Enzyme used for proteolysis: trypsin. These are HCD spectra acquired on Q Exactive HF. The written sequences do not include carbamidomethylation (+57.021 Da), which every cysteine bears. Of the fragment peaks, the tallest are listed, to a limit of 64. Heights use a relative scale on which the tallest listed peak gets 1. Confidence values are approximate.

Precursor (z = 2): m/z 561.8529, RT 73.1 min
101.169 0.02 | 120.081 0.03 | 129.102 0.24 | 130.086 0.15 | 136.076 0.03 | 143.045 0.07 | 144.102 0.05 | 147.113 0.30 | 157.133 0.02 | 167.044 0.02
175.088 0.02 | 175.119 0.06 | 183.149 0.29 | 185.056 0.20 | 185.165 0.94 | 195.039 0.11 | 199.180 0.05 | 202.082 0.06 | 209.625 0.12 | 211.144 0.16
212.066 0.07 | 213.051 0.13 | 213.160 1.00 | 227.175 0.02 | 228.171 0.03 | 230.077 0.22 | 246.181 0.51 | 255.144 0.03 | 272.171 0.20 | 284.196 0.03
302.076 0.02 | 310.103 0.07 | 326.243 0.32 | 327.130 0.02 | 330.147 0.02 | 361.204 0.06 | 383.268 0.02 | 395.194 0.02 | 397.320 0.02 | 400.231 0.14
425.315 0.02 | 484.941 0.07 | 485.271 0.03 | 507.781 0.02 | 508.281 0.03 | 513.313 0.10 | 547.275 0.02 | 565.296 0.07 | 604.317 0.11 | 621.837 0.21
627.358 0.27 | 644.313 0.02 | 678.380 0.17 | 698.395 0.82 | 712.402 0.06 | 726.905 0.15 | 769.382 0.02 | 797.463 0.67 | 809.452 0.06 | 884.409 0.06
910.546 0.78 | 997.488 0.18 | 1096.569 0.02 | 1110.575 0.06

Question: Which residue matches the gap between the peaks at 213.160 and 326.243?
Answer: The difference is 113.083, which corresponds to leucine or isoleucine (L/I), residue mass 113.084.

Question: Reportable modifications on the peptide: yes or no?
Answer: Negative.

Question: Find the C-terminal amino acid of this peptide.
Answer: R (arginine).

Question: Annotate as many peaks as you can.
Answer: 175.119 is y1, 272.171 is y2, 400.231 is y3, 513.313 is y4, 627.358 is y5, 698.395 is y6, 797.463 is y7, 910.546 is y8, 213.160 is b2, 326.243 is b3, 425.315 is b4, 255.144 is y2-NH3, 185.165 is a2, 397.320 is a4, 199.180 is int. II-CO, 227.175 is int. II, 284.196 is int. IVA

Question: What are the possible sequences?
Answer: VIIVANLQPR [high, 99%]

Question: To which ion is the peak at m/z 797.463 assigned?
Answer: The signal at m/z 797.463 is annotated y7: the last 7 residues (VANLQPR), charge 1+.

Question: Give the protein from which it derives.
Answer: Methionine--tRNA ligase (metG, A0A3Q8C8S7, Liquorilactobacillus hordei), residues 637 to 646.

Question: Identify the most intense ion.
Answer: What appears at m/z 213.160 is b2, namely the first 2 residues (VI), charge 1+.